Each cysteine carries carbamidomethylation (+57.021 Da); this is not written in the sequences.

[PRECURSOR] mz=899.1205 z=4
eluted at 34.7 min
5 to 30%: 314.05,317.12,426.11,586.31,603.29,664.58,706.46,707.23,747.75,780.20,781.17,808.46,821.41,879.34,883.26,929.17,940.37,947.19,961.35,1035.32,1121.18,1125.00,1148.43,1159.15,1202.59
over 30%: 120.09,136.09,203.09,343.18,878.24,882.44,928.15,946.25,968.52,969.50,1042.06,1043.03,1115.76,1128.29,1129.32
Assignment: EGM(+15.99)MDHGGDPFSSFFGDFGFHFGGDGQQQDAPR
Confidence: low
Lower-ranked matches: EGMM(+15.99)DHGGDPFSSFFGDFGFHFGGDGQQQDAPR (low)
Positional isomers that this scan does not fully resolve.
From protein: DnaJ homolog shv (shv, Q9VPQ2)
Position in protein: 97-129
Precursor neutral mass: 3592.453 Da
Matched peaks, taking the likeliest candidate: 120.09 immonium F | 343.18 y3 | 586.31 y5 | 780.20 y14^2+ | 882.44 y16^2+ | 928.15 b9-H2O | 929.17 b9-H2O M+1 | 940.37 y17^2+ | 946.25 b9 | 947.19 b9 M+1 | 968.52 y18^2+ | 1042.06 y19^2+ | 1115.76 y20^2+ | 1128.29 y11 | 1129.32 y11 M+1 | 1159.15 y21^2+ | 1202.59 y22^2+

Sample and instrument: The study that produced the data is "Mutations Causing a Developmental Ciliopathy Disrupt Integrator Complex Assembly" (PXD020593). The study covers Drosophila melanogaster and Homo sapiens. The sample: strain: S2. Digestion of the proteins employed trypsin. These spectra were measured on Orbitrap Fusion. The fragment scans are low resolution (about ±0.5 m/z).